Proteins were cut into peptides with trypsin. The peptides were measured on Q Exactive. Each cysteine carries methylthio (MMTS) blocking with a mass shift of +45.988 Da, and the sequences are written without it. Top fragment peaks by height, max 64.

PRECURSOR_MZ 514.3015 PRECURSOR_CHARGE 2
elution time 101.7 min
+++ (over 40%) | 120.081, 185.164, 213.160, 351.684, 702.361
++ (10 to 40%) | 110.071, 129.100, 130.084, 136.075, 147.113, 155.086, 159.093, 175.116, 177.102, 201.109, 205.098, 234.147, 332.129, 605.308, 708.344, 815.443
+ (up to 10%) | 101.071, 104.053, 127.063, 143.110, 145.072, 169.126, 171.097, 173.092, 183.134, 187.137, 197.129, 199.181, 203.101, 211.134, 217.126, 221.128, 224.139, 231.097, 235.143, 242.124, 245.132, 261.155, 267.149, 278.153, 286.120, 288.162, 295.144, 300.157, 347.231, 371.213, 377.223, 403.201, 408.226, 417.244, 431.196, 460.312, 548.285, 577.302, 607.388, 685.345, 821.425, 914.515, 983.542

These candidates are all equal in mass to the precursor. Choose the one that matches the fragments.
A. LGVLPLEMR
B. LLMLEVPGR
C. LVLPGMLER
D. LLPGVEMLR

C = LVLPGMLER. b and y ions matched in the spectrum: 3 for A, 2 for B, 10 for C and 3 for D.

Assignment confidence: 99%
Peak labels:
* 175.12 = y(1)
* 417.24 = y(3)
* 548.29 = y(4)
* 605.31 = y(5)
* 702.36 = y(6)
* 351.68 = y(6)(2+)
* 815.44 = y(7)
* 408.23 = y(7)(2+)
* 914.52 = y(8)
* 213.16 = b(2)
* 185.16 = a(2)
* 245.13 = internal ML
* 286.12 = internal PGM
* 431.20 = internal GMLE
* 104.05 = imm M
Probable co-eluting peptide: GFIMAEVMK (2+, m/z 513.26): y(1) 147.11, b(2) 205.10, y(2) 278.15, y(3) 377.22, y(5) 577.30, y(6) 708.34, y(7) 821.43